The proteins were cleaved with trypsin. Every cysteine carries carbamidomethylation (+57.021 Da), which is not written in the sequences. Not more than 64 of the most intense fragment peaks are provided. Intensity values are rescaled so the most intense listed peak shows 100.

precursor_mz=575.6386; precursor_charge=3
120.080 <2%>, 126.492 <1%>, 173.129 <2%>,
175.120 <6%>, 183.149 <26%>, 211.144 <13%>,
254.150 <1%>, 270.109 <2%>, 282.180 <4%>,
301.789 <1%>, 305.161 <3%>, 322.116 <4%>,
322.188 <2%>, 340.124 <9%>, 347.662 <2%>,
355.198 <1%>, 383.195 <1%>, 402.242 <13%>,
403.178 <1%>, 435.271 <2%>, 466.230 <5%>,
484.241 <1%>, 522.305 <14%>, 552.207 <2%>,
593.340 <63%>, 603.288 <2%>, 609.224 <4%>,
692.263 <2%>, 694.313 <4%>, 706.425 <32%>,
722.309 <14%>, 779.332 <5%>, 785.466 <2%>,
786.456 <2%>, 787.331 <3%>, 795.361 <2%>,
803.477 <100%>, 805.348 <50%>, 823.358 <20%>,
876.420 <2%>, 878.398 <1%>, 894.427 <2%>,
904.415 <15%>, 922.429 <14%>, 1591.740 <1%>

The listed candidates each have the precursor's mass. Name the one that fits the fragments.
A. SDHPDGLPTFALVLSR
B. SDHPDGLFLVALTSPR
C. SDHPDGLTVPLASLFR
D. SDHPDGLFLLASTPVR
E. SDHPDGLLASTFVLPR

C = SDHPDGLTVPLASLFR. Matched b and y ions per candidate: 5 for A, 5 for B, 14 for C, 5 for D and 5 for E.

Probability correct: 0.99
Explained peaks: 803.477 = y7; 593.340 = y5; 805.348 = b8-H2O; 706.425 = y6; 183.149 = internal PL-CO; 823.358 = b8; 904.415 = b9-H2O; 522.305 = y4; 722.309 = b7; 922.429 = b9; 402.242 = y7²⁺; 211.144 = internal PL; 340.124 = b3; 175.120 = y1; 609.224 = b6; 694.313 = a7; 322.116 = b3-H2O; 282.180 = internal PLA; 305.161 = y2-NH3; 120.080 = F immonium; 785.466 = y7-H2O; 894.427 = a9; 435.271 = y3; 552.207 = b5; 270.109 = internal PDG; 786.456 = y7-NH3; 322.188 = y2; 795.361 = a8; 484.241 = internal PDGLT; 383.195 = internal PDGL; 403.178 = b8-H2O²⁺